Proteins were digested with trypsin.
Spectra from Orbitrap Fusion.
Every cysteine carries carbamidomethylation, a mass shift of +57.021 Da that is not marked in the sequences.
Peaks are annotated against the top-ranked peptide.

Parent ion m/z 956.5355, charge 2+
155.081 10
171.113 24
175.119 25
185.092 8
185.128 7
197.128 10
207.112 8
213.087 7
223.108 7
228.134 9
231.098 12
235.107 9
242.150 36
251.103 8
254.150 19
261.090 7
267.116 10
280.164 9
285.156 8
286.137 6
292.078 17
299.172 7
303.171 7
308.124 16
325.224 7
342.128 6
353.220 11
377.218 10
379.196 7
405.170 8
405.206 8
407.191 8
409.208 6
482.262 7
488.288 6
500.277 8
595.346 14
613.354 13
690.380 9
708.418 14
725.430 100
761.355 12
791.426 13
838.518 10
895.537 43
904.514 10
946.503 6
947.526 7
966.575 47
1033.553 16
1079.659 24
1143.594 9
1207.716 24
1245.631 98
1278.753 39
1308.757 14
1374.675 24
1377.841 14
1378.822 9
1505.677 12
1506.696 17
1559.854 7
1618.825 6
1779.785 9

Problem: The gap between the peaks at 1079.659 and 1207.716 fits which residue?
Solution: The gap comes to 128.057. The residue that fits is glutamine (Q), residue mass 128.059.

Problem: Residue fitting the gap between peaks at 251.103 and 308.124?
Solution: Difference 57.021, in line with glycine (G) (residue mass 57.021).

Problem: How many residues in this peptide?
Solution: A total of 19 residues.

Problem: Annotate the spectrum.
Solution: y1 (175.119), y7 (725.430), y8 (838.518), y9 (895.537), y10 (966.575), y11 (1079.659), y12 (1207.716), y13 (1278.753), b2 (251.103), b3 (308.124), b4 (407.191), b9 (946.503), y18-NH3++ (904.514), a2 (223.108), a4 (379.196), precursor-H2O++ (947.526), int(PS) (185.092), int(LA) (185.128), int(VQ) (228.134), int(GVQ) (285.156), int(QVA) (299.172)

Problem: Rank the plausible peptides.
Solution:
* SYGVQVAQLAGLPPSVVAR	99%
Likely also present: GLAYMEPDELTTTALER (2+, m/z 955.46): b2 (171.113), b3 (242.150), y6 (690.380), y7 (791.426), y9 (1033.553), y11 (1245.631), y12 (1374.675)